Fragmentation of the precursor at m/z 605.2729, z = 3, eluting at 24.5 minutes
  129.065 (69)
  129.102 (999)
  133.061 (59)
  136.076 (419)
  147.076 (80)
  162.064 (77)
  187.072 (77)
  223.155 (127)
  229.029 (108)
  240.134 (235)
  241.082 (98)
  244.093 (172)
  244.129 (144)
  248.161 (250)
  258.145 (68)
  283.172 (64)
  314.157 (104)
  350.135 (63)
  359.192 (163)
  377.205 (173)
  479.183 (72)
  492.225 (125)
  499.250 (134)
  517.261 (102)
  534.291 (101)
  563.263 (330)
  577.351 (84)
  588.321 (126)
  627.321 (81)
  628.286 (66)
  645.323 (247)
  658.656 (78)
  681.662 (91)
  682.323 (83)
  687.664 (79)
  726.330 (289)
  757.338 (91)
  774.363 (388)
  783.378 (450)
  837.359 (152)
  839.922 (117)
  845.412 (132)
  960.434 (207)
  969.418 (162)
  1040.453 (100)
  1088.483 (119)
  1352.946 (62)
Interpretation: KTEGTQEADQYADEKT
Assignment confidence: 0.98
Mods: none
Molecular formula: C74H116N20O33
Calculated monoisotopic mass: 1812.8014 Da
Mass error: -2.5 ppm
Share of listed intensity explained: 56%
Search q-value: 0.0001
Protein match: A-kinase anchor protein 12 (AKAP12, Q02952)
Protein positions: 1260-1275
Species: Homo sapiens
Precursor neutral mass: 1812.797 Da
Residues whose order the peaks leave open: K1-E3, G4-T5, K15-T16
Marked peaks: 248.16 = y2, 377.21 = y3, 492.23 = y4, 563.26 = y5, 726.33 = y6, 969.42 = y8, 1040.45 = y9, 359.19 = b3, 517.26 = b5, 645.32 = b6, 774.36 = b7, 960.43 = b9, 1088.48 = b10, 837.36 = y7-17, 499.25 = b5-18, 628.29 = b6-17, 314.16 = b6-18^2, 757.34 = b7-17, 187.07 = int(EG), 240.13 = int(EK-18), 244.09 = int(DQ), 258.15 = int(EK), 350.14 = int(YAD), 136.08 = immonium Y

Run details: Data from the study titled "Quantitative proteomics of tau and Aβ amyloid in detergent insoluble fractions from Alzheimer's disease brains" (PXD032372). The sample analysed here came from Homo sapiens. Protease: Lys-N. Tandem mass spectra were obtained on Orbitrap Eclipse by means of HCD fragmentation.